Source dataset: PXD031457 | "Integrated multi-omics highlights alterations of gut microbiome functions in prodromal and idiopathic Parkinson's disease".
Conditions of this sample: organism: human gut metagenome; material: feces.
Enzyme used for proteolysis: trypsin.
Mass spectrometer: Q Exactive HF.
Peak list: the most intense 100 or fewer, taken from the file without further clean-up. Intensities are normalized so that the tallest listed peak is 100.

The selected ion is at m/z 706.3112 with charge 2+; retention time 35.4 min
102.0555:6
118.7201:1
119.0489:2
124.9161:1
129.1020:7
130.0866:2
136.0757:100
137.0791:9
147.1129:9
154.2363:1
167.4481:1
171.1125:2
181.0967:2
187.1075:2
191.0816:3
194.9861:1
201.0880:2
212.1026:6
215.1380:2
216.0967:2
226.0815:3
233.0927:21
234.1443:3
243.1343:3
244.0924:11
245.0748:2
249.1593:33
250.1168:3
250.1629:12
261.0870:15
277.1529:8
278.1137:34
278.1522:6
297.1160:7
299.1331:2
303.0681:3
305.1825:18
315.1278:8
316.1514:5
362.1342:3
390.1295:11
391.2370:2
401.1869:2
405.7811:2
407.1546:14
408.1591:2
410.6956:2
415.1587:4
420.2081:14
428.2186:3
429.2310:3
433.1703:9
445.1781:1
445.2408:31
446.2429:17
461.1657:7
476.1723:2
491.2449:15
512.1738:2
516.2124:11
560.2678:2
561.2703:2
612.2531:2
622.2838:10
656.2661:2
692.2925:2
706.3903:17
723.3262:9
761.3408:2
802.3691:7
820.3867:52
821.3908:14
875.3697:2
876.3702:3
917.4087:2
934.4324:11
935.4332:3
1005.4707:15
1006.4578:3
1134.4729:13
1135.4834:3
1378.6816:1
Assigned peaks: 147.11 is y1 +K, 305.18 is y3 +GT, 420.21 is y4 +D, 491.24 is y5 +A, 622.28 is y6 +M, 723.33 is y7 +T, 820.39 is y8 +P, 410.70 is y8^2+, 934.43 is y9 +N, 1005.47 is y10 +A, 278.11 is b2 +YN, 407.15 is b3 +E, 129.10 is y1-H2O, 130.09 is y1-NH3, 802.37 is y8-H2O, 917.41 is y9-NH3, 261.09 is b2-NH3, 390.13 is b3-NH3, 461.17 is b4-NH3, 250.12 is a2, 201.09 is internal-EA, 212.10 is internal-NP, 216.10 is internal-NE-CO, 226.08 is internal-NE-H2O, 233.09 is internal-TM, 244.09 is internal-NE, 297.12 is internal-NEA-H2O, 315.13 is internal-NEA, 401.19 is internal-PTMA, 516.21 is internal-PTMAD, 102.06 is immonium E, 136.08 is immonium Y, 137.08 is immonium Y isotope, 408.16 is b3 isotope, 821.39 is y8 isotope, 935.43 is y9 isotope, 1006.46 is y10 isotope
Candidate peptides:
- YNEANPTMADGTK: near certain
PTMs: none
Formula: C58H90N16O23S
Theoretical neutral mass: 1410.6085 Da
Error: -0.5 ppm
Backbone bonds with an ion: 10 of 12
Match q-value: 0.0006
Observed mass: 1410.608 Da
Stretches of unproven order: Y1-N2, G11-T12